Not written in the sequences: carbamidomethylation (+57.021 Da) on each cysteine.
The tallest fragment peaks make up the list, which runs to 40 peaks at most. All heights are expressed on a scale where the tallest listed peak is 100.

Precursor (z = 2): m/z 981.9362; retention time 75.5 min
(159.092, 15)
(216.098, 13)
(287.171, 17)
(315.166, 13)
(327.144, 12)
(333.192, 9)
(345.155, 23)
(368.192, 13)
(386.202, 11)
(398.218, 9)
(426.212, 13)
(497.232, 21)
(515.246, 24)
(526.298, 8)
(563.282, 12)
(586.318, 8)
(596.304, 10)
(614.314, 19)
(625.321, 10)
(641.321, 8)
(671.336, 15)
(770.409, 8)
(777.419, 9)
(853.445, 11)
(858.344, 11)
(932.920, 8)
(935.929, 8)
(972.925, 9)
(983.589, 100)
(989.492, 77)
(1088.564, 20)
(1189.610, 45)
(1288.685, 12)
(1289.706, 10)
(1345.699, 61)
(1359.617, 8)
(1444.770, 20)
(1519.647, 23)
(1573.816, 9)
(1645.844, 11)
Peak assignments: y5+ = 526.298, y6+ +D = 641.321, y12+ = 1359.617, y13+ +C = 1519.647, b3+ +WGT = 345.155, b3-H2O+ = 327.144, b4-H2O+ = 426.212, b15-NH3++ = 858.344, precursor-H2O++ = 972.925, imm. W = 159.092
Putative peptide: WGTVCDDNFNIDHASVI
ID confidence: 90%
Other contenders: none
Modified residues: only the fixed ones; Elemental formula: C85H123N23O29S; Calculated monoisotopic mass: 1961.8578 Da; Matched intensity: 18%; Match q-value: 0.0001; Measured neutral mass: 1961.858 Da; Residues the ladder does not order: W1-T3, D6-I11, H13-I17

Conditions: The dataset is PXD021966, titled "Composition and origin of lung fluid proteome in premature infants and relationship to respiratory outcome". organism=Homo sapiens. Cleavage enzyme: trypsin. Note that the data were acquired on Q Exactive with HCD fragmentation.